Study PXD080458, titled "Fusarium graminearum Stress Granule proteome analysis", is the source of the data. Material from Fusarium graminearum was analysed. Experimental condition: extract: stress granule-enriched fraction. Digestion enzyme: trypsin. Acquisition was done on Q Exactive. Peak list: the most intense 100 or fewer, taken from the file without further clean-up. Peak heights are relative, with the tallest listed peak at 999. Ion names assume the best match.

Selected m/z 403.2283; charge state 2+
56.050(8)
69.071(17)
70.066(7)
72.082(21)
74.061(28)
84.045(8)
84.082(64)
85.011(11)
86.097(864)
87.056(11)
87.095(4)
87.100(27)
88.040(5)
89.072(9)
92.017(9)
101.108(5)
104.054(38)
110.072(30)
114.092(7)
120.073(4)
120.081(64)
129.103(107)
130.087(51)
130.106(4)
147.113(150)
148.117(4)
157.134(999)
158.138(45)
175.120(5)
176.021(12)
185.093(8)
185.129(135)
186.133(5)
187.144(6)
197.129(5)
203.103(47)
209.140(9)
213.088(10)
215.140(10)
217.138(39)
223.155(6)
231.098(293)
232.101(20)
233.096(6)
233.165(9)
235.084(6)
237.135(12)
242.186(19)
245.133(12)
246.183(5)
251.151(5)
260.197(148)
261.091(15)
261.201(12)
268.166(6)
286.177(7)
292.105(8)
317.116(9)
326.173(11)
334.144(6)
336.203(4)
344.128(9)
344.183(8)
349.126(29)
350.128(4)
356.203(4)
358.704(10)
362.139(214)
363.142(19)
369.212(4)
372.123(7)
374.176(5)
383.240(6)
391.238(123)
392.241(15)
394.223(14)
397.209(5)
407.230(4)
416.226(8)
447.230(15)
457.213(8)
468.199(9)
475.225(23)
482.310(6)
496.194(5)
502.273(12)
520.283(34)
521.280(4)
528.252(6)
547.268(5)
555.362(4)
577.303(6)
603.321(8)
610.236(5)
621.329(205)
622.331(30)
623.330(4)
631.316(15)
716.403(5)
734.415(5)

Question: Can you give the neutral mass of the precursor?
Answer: Take the m/z, subtract 1.00728, multiply what remains by 2, and you get 804.442 Da.

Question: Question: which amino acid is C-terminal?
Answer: Lysine, symbol K.

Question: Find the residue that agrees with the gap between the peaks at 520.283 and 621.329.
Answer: The separation is 101.046, consistent with threonine (T) at residue mass 101.048.

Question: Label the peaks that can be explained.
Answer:
mz,ion
147.113,y(1) +K
260.197,y(2) +L
391.238,y(3) +M
520.283,y(4) +E
621.329,y(5) +T
734.415,y(6) +I
185.129,b(2) +AI
286.177,b(3) +T
129.103,y(1)-18
130.087,y(1)-17
242.186,y(2)-18
502.273,y(4)-18
603.321,y(5)-18
716.403,y(6)-18
358.704,y(6)-18^2+
268.166,b(3)-18
397.209,b(4)-18
528.252,b(5)-18
157.134,a(2)
394.223,precursor-18^2+
187.144,internal IT-28
197.129,internal IT-18
203.103,internal TE-28
213.088,internal TE-18
215.140,internal IT
217.138,internal ML-28
231.098,internal TE
233.096,internal EM-28
245.133,internal ML
261.091,internal EM
326.173,internal ITE-18
344.128,internal TEM-18
344.183,internal ITE
362.139,internal TEM
374.176,internal EML
475.225,internal ITEM
74.061,imm T
84.045,imm E-18
84.082,imm K-17
86.097,imm L/I
101.108,imm K
104.054,imm M
87.100,imm L/I isotope
130.106,y(1)-18 isotope
148.117,y(1) isotope
158.138,a(2) isotope
186.133,b(2) isotope
232.101,internal TE isotope
261.201,y(2) isotope
363.142,internal TEM isotope
392.241,y(3) isotope
622.331,y(5) isotope
623.330,y(5) 2nd isotope

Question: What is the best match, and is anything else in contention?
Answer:
1. AITEMLK 99%

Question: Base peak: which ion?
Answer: The m/z 157.134 peak is a(2), meaning the first 2 residues (AI), charge 1+, minus CO.

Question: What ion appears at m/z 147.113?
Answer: The peak at m/z 147.113 is y(1): the last residue (K), charge 1+.

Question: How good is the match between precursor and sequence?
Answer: The error is +0.6 ppm, given a calculated m/z of 403.2280.

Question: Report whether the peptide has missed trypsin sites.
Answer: Zero missed sites.